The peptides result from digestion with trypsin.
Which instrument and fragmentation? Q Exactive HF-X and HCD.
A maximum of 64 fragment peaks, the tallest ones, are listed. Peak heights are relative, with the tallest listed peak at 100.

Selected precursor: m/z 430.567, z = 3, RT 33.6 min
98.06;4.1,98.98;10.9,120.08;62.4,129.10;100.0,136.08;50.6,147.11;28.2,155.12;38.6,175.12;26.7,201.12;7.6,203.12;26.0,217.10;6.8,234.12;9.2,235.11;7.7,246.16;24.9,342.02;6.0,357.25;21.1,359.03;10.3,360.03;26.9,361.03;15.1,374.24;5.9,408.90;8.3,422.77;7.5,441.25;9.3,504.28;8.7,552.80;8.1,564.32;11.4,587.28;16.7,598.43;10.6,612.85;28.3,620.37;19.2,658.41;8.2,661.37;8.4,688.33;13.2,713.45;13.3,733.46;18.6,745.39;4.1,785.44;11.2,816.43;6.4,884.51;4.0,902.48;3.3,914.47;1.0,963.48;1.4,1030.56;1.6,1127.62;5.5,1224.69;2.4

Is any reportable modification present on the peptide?
No reportable modification.

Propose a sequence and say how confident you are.
IVNFKTPEDAR (near certain)

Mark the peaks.
immonium F 120.08 | y1+ 175.12 | y2+ 246.16 | y5+ 587.28 | y6+ 688.33 | y7+ 816.43 | y8+ 963.48
Further peaks fit a co-eluting peptide: FDKLPIK [z=2] - y1+ 147.11 | y3+ 357.25 | b4+ 504.28 | y5+ 598.43 | y6+ 713.45